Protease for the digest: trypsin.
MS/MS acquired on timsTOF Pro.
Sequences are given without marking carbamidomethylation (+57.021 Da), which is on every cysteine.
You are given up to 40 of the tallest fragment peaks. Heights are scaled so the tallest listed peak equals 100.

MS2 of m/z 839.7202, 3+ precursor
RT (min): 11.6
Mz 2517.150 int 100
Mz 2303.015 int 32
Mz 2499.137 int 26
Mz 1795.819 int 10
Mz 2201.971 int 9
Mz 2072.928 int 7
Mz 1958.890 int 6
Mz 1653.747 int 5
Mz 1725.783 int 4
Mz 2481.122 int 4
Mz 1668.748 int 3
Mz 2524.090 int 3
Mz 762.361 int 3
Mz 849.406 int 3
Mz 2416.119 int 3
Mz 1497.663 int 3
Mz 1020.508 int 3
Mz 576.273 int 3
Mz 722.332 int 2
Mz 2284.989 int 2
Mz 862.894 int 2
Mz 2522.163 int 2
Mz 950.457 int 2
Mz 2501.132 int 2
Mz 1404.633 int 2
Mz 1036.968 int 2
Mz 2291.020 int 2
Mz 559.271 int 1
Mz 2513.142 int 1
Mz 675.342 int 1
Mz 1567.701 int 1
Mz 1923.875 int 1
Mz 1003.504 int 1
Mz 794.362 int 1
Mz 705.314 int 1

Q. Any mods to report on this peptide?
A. No reportable modification.

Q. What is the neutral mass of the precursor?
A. M = (m/z − 1.00728) × 3 = 2516.139 Da.

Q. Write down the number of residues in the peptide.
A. Number of residues: 24.

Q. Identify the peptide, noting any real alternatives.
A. TLTENYAARPDGDYTSSVNGGNSK, 0.99

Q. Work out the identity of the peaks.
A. 2517.150 (precursor); 2303.015 (y22); 1795.819 (y18); 2201.971 (y21); 2072.928 (y20); 1958.890 (y19); 1653.747 (y16); 1668.748 (b15); 849.406 (y9); 2416.119 (y23); 1020.508 (b9); 576.273 (y6); 722.332 (b6); 2284.989 (y22-H2O); 862.894 (y17 2+); 950.457 (y10); 1404.633 (b13); 1036.968 (y20 2+); 559.271 (b5); 675.342 (y7); 1567.701 (b14); 1923.875 (b18-H2O); 705.314 (b6-NH3)

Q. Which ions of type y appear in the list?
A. y6, y7, y9, y10, y16, y17, y18, y19, y20, y21, y22 and y23.

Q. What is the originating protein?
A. Zinc finger C2HC domain-containing protein 1A (Zc2hc1a, Q8BJH1), residues 262 to 285.

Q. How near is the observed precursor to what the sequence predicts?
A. The theoretical m/z is 839.7211, which gives an error of -1.1 ppm.

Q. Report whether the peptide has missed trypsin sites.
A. No, none.